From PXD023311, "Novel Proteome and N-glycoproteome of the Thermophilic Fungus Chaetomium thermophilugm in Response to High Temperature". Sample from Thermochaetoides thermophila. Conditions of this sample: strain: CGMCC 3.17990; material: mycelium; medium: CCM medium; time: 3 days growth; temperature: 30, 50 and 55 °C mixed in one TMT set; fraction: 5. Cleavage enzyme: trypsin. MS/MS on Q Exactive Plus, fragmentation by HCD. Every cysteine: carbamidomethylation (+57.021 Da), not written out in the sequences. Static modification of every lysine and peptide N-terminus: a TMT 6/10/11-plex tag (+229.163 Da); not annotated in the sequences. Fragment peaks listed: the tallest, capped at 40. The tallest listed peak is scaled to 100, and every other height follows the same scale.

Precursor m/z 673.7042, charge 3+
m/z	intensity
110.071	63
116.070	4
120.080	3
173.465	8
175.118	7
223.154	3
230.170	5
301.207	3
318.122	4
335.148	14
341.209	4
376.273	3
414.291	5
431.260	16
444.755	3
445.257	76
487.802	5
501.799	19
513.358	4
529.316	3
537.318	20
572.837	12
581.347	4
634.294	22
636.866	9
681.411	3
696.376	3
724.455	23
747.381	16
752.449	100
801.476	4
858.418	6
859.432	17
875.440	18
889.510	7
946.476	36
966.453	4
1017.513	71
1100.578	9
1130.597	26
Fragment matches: {"y1": 175.118, "y2": 335.148, "y5": 634.294, "y6": 747.381, "y7": 875.440, "y8": 946.476, "y9": 1017.513, "y10": 1130.597, "b1": 301.207, "b2": 414.291, "b3": 513.358, "b5": 681.411, "b6": 752.449, "b7": 889.510, "b7^2+": 445.257, "b8^2+": 501.799, "b9^2+": 537.318, "b10^2+": 572.837, "b11^2+": 636.866, "y2-17": 318.122, "y7-17": 858.418, "a6": 724.455, "imm(H)": 110.071, "intact tag": 230.170}
Possible peptides:
#1 ALVE[-18.0106]GAHLAAQLGLECR 90%
Elemental formula: C85[13C]4H148N25[15N]O25S; Error: -1.3 ppm; Share of listed intensity explained: 86%; Observed mass: 2018.091 Da; Residues the ladder does not order: E4-G5, G13-E15